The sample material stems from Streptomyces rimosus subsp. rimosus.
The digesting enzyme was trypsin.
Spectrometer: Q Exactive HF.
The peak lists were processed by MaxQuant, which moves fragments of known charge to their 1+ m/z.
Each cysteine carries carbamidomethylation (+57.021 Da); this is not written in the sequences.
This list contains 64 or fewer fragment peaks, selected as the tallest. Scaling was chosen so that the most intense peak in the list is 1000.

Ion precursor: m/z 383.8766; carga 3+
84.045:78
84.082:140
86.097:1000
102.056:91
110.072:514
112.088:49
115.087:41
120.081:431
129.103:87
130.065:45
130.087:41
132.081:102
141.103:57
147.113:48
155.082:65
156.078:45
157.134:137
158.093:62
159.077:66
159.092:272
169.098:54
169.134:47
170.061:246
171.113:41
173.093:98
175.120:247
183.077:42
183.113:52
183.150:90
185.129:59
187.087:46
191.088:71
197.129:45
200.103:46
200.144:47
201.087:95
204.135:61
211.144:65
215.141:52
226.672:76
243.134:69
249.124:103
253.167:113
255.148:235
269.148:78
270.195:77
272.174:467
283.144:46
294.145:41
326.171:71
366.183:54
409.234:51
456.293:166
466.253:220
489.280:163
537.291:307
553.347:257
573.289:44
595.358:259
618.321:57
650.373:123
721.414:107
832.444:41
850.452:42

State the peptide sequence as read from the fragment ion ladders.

Precursor m/z 383.8766 at 3+ works out to 1148.608 Da neutral mass.

With water plus a proton (19.018) as the starting point, the y ladder from the C-terminus reads:
y1 175.120: +156.102 = R
y2 272.174: +97.054 = P
y3 409.234: +137.060 = H
y4 466.253: +57.019 = G
y5 537.291: +71.038 = A
y6 650.373: +113.082 = L/I
y7 721.414: +71.041 = A
y8 850.452: +129.038 = E
Step from the last y ion to MH+: 299.16 = a gap (could be L/I + W, in either order)

Sequence with mass gaps: [299.16 Da]EALAGHPR. L = Leu or Ile.

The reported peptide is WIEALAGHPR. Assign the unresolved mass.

299.16 Da is WI, whose residues add up to 299.163.
The whole peptide comes to 1148.609 Da, against 1148.608 measured.

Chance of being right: 99%
Peak assignments:
m/z 84.05: imm E-H2O
m/z 86.10: imm L/I
m/z 102.06: imm E
m/z 110.07: imm H
m/z 112.09: imm R-NH3
m/z 157.13: internal AL-CO
m/z 158.09: y1-NH3
m/z 159.09: imm W
m/z 173.09: internal EA-CO
m/z 175.12: y1
m/z 183.08: internal EA-H2O
m/z 185.13: internal AL
m/z 201.09: internal EA
m/z 215.14: internal IE-CO
m/z 243.13: internal IE
m/z 255.15: y2-NH3
m/z 269.15: y5++
m/z 272.17: y2
m/z 409.23: y3
m/z 466.25: y4
m/z 537.29: y5
m/z 650.37: y6
m/z 721.41: y7
m/z 832.44: y8-H2O
m/z 850.45: y8